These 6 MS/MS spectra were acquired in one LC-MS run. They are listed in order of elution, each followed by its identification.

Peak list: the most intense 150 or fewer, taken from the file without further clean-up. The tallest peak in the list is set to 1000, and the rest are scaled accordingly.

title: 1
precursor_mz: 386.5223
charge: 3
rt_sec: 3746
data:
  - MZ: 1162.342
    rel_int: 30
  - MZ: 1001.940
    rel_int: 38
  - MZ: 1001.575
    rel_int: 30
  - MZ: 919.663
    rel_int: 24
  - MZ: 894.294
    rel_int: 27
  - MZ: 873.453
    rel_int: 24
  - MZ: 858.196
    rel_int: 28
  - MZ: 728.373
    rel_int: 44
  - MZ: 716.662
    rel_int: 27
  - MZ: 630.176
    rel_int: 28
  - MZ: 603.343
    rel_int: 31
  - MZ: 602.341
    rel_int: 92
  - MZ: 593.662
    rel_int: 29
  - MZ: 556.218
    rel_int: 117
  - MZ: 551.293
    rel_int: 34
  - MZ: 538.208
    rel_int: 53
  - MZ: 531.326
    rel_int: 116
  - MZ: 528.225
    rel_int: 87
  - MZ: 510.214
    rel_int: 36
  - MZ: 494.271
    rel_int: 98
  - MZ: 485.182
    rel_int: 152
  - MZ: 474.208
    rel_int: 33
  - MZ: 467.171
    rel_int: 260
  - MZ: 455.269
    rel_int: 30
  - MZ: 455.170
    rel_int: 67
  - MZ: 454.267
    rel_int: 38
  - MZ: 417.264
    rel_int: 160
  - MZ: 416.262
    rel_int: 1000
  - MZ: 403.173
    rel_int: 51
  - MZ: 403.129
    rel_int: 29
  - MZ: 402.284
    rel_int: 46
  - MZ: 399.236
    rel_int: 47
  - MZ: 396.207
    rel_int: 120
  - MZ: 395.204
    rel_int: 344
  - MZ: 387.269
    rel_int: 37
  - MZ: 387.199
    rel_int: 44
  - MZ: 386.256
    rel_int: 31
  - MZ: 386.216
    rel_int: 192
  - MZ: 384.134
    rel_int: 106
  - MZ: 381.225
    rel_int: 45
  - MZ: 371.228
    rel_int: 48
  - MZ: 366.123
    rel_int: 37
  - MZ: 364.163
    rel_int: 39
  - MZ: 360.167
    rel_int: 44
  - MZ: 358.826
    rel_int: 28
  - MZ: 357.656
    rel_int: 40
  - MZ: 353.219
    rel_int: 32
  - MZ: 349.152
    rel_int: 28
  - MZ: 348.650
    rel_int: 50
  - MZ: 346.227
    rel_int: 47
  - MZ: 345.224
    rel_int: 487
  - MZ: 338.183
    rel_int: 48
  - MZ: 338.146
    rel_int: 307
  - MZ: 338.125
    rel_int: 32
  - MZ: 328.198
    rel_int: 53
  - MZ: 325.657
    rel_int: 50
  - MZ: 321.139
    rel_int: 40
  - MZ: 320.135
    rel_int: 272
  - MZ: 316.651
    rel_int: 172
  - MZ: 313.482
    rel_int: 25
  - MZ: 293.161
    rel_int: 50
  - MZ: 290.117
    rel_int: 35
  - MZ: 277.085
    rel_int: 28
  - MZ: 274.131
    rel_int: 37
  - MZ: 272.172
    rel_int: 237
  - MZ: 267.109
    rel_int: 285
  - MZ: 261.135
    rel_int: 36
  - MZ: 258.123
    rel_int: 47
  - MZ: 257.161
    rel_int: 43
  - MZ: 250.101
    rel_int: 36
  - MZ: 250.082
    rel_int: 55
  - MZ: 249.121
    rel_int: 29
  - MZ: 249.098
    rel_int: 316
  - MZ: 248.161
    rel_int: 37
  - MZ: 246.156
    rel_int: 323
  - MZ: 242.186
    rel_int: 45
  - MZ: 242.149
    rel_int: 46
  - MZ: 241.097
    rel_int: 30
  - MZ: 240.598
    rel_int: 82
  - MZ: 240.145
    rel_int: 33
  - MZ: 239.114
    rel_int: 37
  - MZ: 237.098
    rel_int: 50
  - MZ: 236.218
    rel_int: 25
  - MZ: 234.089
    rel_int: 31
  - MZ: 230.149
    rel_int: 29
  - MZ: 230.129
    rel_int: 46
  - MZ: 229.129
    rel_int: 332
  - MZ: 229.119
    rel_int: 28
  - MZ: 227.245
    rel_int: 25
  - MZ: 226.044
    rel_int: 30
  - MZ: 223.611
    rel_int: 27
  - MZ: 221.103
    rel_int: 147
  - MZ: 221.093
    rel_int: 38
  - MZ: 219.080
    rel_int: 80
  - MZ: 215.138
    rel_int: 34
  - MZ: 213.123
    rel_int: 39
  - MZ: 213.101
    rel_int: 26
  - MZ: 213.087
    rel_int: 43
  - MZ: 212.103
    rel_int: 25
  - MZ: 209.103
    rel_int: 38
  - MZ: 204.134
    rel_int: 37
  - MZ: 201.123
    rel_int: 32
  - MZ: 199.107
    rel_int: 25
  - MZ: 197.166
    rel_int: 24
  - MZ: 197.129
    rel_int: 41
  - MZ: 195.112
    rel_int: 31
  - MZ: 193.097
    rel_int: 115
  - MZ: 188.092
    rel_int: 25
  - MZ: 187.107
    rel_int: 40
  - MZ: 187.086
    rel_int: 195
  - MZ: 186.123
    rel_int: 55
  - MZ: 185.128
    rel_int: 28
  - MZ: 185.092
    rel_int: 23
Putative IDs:
1. EHAM[Oxidation]AWAVAR, probability 99%
Share of listed intensity explained: 53%
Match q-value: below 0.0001
Residues whose order the peaks leave open: E1-H2, A9-R10
Assignments:
416.262	y4
345.224	y3
229.129	y2-NH3
246.156	y2
249.098	b2-H2O
338.146	b3
267.109	b2
320.135	b3-H2O
467.171	b4-H2O
417.264	y4 isotope
485.182	b4
556.218	b5
602.341	y5
528.225	a5
219.080	int(AM[Oxidation])
538.208	b5-H2O
328.198	y3-NH3
293.161	y5-NH3^2
399.236	y4-NH3
346.227	y3 isotope
258.123	int(AW)
230.129	int(AW-CO)
242.149	int(AVA)
321.139	b3-H2O isotope
209.103	int(HA)
239.114	a2
250.101	b2-H2O isotope
290.117	int(AM[Oxidation]A)
603.343	y5 isotope
234.089	b4-H2O^2

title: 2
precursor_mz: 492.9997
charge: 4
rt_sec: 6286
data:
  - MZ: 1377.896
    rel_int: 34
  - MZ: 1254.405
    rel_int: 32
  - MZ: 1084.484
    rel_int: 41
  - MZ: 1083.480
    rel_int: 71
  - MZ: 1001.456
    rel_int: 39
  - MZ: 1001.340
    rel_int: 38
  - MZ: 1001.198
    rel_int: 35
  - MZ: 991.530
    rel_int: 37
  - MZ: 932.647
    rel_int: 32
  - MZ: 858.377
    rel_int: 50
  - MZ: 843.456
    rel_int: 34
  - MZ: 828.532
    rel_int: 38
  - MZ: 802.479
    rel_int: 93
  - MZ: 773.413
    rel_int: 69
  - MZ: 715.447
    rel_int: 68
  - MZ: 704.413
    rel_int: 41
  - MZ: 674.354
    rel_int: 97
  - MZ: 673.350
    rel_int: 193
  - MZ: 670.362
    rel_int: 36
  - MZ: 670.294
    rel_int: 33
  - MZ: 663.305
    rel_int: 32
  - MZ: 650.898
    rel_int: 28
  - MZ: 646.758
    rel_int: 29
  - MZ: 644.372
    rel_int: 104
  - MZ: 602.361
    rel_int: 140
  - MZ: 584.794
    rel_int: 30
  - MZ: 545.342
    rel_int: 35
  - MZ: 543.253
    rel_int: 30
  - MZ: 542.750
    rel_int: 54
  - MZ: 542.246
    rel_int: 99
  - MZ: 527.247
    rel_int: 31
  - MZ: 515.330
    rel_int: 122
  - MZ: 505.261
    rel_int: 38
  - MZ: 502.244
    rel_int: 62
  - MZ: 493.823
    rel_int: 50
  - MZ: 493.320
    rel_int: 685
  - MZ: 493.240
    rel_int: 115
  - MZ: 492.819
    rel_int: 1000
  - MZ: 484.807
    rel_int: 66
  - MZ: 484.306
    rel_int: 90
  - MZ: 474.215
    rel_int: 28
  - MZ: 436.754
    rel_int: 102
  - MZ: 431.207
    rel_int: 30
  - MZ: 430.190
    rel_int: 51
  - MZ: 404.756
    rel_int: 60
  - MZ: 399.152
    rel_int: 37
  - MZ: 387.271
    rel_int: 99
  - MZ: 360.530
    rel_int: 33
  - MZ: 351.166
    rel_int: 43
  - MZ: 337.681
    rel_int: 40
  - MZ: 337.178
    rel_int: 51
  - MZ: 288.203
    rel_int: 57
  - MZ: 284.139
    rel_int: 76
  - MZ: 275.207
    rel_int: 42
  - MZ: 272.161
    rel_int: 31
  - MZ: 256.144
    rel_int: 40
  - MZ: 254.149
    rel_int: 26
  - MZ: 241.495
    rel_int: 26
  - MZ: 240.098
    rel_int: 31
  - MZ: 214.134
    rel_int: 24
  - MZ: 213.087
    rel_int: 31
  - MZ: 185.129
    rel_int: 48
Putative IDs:
1. KFHESNDPAGLEEQVLR, probability 90%
Share of listed intensity explained: 17%
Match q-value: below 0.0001
Residues whose order the peaks leave open: K1-D7, P8-G10, L16-R17
Assignments:
515.330	y4
644.372	y5
387.271	y3
542.246	b10^2
1083.480	b10
773.413	y6
288.203	y2
542.750	b10^2 isotope
858.377	b7
1084.484	b10 isotope
663.305	b12^2
543.253	b10^2 2nd isotope
Another precursor seems to contribute: LASLGVTLGR (2+), giving b2 185.129, b3 272.161, y5 545.342, y6 602.361, y7 715.447, y8 802.479

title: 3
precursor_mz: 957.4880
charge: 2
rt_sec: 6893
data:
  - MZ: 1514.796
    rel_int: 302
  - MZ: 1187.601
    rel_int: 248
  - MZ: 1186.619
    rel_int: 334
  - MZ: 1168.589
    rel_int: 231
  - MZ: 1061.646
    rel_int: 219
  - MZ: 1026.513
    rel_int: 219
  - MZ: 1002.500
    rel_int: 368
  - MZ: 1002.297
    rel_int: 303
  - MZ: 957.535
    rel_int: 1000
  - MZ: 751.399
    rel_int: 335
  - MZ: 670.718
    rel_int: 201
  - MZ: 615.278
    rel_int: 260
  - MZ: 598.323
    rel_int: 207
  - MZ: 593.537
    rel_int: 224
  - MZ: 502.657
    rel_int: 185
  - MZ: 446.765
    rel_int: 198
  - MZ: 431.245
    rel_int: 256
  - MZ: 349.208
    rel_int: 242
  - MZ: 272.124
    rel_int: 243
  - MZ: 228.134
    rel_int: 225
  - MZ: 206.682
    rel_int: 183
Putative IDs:
1. GDVQSAGILANHFQELSK, probability 90%
Share of listed intensity explained: 38%
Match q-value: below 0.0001
Residues whose order the peaks leave open: G1-V3, S5-G7, L9-A10, F13-K18
Assignments:
1002.500	y8
751.399	y6
1186.619	y10
1514.796	y14
615.278	b7
272.124	b3
228.134	int(VQ)
1026.513	b11

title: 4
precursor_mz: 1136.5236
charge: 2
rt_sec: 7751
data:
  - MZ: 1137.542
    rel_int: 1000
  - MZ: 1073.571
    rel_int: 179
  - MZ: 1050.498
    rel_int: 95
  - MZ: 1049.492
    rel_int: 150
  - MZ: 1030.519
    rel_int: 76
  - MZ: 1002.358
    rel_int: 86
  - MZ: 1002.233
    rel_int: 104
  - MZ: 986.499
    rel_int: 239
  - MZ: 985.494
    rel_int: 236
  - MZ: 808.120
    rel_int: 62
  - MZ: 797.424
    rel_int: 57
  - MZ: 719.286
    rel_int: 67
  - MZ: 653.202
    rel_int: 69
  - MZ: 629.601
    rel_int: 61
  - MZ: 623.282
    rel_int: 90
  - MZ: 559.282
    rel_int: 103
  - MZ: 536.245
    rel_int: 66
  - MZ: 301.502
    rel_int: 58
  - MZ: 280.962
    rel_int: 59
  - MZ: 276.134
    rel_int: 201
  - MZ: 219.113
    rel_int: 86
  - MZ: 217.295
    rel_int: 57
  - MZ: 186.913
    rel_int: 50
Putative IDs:
1. FAGLEGYEDQLPESLSGGM[Oxidation]QK, probability 90%
Share of listed intensity explained: 39%
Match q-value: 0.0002
Residues whose order the peaks leave open: F1-A2, L4-L11, P12-L15, G17-K21
Assignments:
986.499	y10-CH4SO isotope
985.494	y10-CH4SO
276.134	b3
1049.492	y10
559.282	y6-CH4SO
1050.498	y10 isotope
623.282	y6
219.113	b2
536.245	y5

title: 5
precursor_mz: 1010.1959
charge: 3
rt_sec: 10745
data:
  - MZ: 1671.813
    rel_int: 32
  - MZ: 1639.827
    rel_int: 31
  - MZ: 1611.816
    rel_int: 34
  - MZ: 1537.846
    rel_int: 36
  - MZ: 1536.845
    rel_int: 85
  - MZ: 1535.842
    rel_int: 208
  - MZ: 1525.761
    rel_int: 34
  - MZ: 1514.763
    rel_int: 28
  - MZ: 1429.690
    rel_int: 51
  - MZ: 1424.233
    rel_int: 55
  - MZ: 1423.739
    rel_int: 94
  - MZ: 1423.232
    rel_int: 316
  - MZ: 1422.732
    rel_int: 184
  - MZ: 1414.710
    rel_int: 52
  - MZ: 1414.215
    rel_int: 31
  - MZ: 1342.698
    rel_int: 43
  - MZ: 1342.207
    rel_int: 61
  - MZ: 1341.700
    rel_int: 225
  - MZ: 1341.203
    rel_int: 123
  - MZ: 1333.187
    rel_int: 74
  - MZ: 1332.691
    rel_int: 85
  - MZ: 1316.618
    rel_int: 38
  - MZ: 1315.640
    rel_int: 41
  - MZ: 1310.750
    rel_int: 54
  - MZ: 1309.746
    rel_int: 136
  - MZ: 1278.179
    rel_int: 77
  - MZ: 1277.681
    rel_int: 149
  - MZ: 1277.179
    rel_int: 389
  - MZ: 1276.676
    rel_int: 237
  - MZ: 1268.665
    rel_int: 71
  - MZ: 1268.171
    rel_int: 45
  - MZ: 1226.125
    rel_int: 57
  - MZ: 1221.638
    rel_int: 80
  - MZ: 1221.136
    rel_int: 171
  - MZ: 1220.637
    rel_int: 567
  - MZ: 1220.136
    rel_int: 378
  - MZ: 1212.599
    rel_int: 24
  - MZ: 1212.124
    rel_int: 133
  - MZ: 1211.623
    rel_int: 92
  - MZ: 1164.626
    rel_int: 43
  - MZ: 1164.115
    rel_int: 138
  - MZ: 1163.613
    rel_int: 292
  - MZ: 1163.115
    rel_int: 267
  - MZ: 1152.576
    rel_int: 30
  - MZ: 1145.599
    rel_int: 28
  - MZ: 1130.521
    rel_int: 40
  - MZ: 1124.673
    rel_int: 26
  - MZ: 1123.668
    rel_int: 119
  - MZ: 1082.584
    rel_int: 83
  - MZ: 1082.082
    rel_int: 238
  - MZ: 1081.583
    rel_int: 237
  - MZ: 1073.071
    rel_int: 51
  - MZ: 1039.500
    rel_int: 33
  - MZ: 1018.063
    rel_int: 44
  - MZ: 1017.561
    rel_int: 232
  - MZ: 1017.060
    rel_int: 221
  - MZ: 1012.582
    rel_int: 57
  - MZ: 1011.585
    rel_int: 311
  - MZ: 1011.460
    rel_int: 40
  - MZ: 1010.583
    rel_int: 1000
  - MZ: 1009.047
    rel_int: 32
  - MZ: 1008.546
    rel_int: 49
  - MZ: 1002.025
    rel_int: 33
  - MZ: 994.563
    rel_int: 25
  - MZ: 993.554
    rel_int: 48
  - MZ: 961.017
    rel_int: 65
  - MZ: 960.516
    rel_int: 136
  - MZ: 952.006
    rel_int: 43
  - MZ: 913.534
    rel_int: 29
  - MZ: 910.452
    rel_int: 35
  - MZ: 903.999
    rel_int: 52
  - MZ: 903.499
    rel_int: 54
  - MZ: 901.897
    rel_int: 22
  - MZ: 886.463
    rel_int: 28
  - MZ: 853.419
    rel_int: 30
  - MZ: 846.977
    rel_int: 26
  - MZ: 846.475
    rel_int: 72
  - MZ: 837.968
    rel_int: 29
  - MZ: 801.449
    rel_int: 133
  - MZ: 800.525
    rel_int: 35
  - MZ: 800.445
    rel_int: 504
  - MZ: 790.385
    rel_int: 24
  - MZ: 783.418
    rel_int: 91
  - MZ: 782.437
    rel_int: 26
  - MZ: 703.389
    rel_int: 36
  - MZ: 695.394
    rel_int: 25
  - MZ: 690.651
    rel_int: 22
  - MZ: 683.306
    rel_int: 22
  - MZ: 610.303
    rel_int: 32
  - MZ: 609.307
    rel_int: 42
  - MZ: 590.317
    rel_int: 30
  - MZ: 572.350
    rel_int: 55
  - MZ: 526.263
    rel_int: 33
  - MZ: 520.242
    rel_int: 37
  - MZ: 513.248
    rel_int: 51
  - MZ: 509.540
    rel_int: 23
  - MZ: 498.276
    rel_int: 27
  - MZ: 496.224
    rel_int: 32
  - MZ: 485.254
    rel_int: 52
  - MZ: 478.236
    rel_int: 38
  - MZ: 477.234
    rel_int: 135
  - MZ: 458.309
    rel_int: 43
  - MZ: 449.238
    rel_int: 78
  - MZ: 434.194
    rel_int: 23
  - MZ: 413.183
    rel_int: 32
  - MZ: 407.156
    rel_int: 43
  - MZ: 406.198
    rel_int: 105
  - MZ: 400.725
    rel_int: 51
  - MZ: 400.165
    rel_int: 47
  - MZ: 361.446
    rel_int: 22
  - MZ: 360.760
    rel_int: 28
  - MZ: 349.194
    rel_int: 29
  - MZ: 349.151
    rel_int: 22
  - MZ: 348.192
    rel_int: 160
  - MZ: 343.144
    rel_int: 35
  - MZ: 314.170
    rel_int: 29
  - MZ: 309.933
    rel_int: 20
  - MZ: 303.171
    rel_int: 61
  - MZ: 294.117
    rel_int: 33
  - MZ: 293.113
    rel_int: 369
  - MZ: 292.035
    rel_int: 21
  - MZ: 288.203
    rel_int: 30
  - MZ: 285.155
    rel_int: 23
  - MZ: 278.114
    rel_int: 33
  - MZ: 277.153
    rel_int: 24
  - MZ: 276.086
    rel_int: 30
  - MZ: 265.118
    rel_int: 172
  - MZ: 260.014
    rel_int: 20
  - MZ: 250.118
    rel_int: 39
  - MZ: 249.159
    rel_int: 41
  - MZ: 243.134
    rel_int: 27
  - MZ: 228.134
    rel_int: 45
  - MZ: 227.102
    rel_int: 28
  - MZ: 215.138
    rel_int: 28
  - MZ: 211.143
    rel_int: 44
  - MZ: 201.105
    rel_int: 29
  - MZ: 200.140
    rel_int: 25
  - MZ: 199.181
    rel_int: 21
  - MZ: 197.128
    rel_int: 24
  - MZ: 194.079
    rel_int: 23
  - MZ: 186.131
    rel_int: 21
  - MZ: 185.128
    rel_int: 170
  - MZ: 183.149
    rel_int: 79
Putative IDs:
1. AIYELNYELNNRPEWLPIPMNGILR, probability 99%
Share of listed intensity explained: 78%
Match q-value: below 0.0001
Residues whose order the peaks leave open: A1-I2, P13-E14, L16-P17, G22-I23, L24-R25
Assignments:
1220.637	y20^2 isotope
800.445	y7
1277.179	y21^2 isotope
1220.136	y20^2
293.113	int(YE)
1423.232	y23^2 isotope
1163.613	y19^2 isotope
1163.115	y19^2
1082.082	y18^2 isotope
1081.583	y18^2
1276.676	y21^2
1017.561	y17^2 isotope
1341.700	y22^2 isotope
1017.060	y17^2
1535.842	y13
1422.732	y23^2
265.118	int(YE-CO)
1221.136	y20^2 2nd isotope
185.128	b2
348.192	b3
1277.681	y21^2 2nd isotope
1164.115	y19^2 2nd isotope
1309.746	y11
960.516	y16^2
477.234	b4
801.449	y7 isotope
1212.124	y20-NH3^2 isotope
1341.203	y22^2
1123.668	y10
406.198	int(IYE)
1423.739	y23^2 2nd isotope
1211.623	y20-NH3^2
783.418	y7-NH3
1332.691	y22-NH3^2
1536.845	y13 isotope
1082.584	y18^2 2nd isotope
1221.638	y20^2 3rd isotope
183.149	int(LP-CO)
449.238	a4
1278.179	y21^2 3rd isotope
1333.187	y22-NH3^2 isotope
846.475	y14^2
1268.665	y21-NH3^2 isotope
961.017	y16^2 isotope
1342.207	y22^2 2nd isotope
1424.233	y23^2 3rd isotope
572.350	y5
903.499	y15^2
1310.750	y11 isotope
1414.710	y23-NH3^2 isotope
903.999	y15^2 isotope
513.248	int(PMNGI)
400.725	y7^2
1073.071	y18-NH3^2
1008.546	y17-NH3^2
993.554	y9-NH3
400.165	int(PMNG)
228.134	int(LN)
1268.171	y21-NH3^2
211.143	int(LP)
1018.063	y17^2 2nd isotope
1164.626	y19^2 3rd isotope
1342.698	y22^2 3rd isotope
458.309	y4
952.006	y16-NH3^2
407.156	int(NYE)
249.159	int(IY-CO)
250.118	int(NY-CO)
478.236	b4 isotope
520.242	int(YELN)
1537.846	y13 2nd isotope
703.389	y6
343.144	int(PMN)
294.117	int(YE) isotope
526.263	int(PEWL)
278.114	int(NY)
413.183	int(PEW)
1009.047	y17-NH3^2 isotope
610.303	int(PIPMNG)
1414.215	y23-NH3^2
590.317	b5
288.203	y2
913.534	y8
349.194	b3 isotope
837.968	y14-NH3^2
227.102	int(PE)
215.138	int(EL-CO)
498.276	int(LNNR)
243.134	int(EL)
846.977	y14^2 isotope
1124.673	y10 isotope
994.563	y9-NH3 isotope
200.140	int(LN-CO)
277.153	int(IY)
285.155	int(NGI)
186.131	b2 isotope

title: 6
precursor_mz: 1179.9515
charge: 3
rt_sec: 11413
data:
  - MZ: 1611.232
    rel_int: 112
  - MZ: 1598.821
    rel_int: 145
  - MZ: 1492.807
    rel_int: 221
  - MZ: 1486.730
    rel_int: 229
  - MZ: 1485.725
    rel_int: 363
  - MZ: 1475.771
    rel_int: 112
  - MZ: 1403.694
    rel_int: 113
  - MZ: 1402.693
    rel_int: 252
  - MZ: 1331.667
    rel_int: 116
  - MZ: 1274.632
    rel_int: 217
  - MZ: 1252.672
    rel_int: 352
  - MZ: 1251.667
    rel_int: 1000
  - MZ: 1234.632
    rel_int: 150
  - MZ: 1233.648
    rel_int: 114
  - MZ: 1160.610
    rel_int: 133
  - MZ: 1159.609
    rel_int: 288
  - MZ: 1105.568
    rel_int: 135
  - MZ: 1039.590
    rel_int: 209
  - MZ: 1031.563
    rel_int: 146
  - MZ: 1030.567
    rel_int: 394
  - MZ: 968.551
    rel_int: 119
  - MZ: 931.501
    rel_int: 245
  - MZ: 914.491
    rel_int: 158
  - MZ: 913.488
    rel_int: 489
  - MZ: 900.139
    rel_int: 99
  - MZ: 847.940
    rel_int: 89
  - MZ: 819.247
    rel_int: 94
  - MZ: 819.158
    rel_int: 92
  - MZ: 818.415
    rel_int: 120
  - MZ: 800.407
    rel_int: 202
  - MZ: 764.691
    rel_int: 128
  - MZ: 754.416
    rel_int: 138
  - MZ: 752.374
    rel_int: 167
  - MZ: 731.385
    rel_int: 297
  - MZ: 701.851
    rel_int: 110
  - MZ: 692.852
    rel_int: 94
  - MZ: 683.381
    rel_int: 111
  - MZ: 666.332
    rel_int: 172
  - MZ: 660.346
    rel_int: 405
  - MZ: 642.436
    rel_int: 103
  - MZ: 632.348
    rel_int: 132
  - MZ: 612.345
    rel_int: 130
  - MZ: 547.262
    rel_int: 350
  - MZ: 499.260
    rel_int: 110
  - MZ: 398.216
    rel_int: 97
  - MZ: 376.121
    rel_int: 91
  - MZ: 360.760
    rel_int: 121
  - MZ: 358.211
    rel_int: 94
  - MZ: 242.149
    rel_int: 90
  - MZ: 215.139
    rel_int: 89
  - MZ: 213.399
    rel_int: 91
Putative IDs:
1. [Gln->pyro-Glu]-QIGQHIASIVEDGATLQMGIGAIPDATLAALTNHK, probability 99%
Share of listed intensity explained: 87%
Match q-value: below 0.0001
Residues whose order the peaks leave open: Q1-H5, L16-I20, G21-I23, P24-D25, T27-L28, N33-K35
Assignments:
1251.667	y12
913.488	b9-H2O
660.346	b6
1030.567	b10
1485.725	b15-H2O
1252.672	y12 isotope
547.262	b5
731.385	b7
1159.609	b11
1402.693	b14
931.501	b9
1486.730	b15-H2O isotope
1492.807	y15
1274.632	b12
1039.590	y10
800.407	b8-H2O
666.332	b13^2
752.374	b15^2
914.491	b9-H2O isotope
1234.632	y12-NH3
1031.563	b10 isotope
1598.821	b16-H2O
754.416	y7
1160.610	b11 isotope
632.348	a6
612.345	y5
818.415	b8
968.551	y9
1331.667	b13
1233.648	y12-H2O
1403.694	b14 isotope
1475.771	y15-NH3
683.381	y6
499.260	y4
701.851	b14^2
398.216	y3
692.852	b14-H2O^2
242.149	int(LQ)
215.139	int(TL)

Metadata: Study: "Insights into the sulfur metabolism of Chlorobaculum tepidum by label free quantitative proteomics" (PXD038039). The origin of the sample is Chlorobaculum tepidum TLS. Sample conditions: material: whole cell lysate; time: 20 hours post incubation. The sample was digested using trypsin. The fragments were produced by HCD.